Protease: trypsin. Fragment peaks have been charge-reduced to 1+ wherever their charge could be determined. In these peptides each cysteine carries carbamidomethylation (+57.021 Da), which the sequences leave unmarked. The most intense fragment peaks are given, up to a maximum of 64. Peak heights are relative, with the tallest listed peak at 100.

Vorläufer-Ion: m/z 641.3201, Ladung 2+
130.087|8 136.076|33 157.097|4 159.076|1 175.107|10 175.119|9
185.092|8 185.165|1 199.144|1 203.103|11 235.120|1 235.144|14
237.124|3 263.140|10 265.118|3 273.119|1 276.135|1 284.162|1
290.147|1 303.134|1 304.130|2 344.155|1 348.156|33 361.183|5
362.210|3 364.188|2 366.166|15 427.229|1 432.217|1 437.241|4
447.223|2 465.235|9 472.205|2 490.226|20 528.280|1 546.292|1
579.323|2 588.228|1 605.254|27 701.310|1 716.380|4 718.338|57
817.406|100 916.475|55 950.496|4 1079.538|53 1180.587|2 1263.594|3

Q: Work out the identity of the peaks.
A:
175.119	y1 +R
290.147	y2 +D
361.183	y3 +A
490.226	y4 +E
605.254	y5 +D
303.134	y5 2+
718.338	y6 +L
817.406	y7 +V
916.475	y8 +V
1079.538	y9 +Y
1180.587	y10 +T
203.103	b2 +TT
366.166	b3 +Y
465.235	b4 +V
273.119	y2-NH3
344.155	y3-NH3
588.228	y5-NH3
701.310	y6-NH3
185.092	b2-H2O
348.156	b3-H2O
447.223	b4-H2O
546.292	b5-H2O
175.107	a2
437.241	a4
199.144	int VV
235.144	int YV-CO
237.124	int TY-CO
263.140	int YV
265.118	int TY
362.210	int YVV
364.188	int TYV
136.076	imm Y

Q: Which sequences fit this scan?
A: TTYVVLDEADR, probability 99%

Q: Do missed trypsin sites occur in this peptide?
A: No missed cleavages.

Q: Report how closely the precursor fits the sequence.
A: The deviation from the calculated m/z of 641.3197 is +0.6 ppm.

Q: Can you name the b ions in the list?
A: b2, b3 and b4.

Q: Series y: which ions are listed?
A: y1, y2, y3, y4, y5, y6, y7, y8, y9 and y10.